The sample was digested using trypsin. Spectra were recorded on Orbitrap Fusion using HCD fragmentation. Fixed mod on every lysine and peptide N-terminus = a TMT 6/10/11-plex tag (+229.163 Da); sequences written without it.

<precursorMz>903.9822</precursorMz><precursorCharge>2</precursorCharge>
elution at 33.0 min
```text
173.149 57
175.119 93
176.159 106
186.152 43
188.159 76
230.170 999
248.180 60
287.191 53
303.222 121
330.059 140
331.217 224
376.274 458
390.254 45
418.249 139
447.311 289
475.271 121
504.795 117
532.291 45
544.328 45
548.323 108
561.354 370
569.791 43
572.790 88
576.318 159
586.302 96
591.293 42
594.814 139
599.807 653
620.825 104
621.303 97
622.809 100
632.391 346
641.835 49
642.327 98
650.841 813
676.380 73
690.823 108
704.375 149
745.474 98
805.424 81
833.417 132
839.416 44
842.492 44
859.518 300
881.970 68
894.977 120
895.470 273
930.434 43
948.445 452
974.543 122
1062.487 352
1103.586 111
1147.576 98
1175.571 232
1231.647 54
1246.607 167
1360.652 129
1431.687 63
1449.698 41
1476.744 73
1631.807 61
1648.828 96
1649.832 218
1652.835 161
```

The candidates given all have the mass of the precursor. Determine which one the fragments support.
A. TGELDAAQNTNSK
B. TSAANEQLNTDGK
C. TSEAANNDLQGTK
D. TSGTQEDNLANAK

Answer: D, TSGTQEDNLANAK. Matched fragment ions of the b and y series: 4 for A, 6 for B, 5 for C and 22 for D.

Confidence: 0.99
Ion assignments: 230.170 cleaved tag | 303.222 a1+ | 331.217 b1+ | 376.274 y1+ | 390.254 a2+ | 418.249 b2+ | 447.311 y2+ | 475.271 b3+ | 544.328 y3-NH3+ | 548.323 a4+ | 561.354 y3+ | 576.318 b4+ | 632.391 y4+ | 676.380 a5+ | 704.375 b5+ | 745.474 y5+ | 805.424 a6+ | 833.417 b6+ | 842.492 y6-NH3+ | 859.518 y6+ | 894.977 prec-H2O++ | 895.470 prec-NH3++ | 930.434 b7-H2O+ | 948.445 b7+ | 974.543 y7+ | 1062.487 b8+ | 1103.586 y8+ | 1147.576 a9+ | 1175.571 b9+ | 1231.647 y9+ | 1246.607 b10+ | 1360.652 b11+ | 1431.687 b12+ | 1476.744 y12+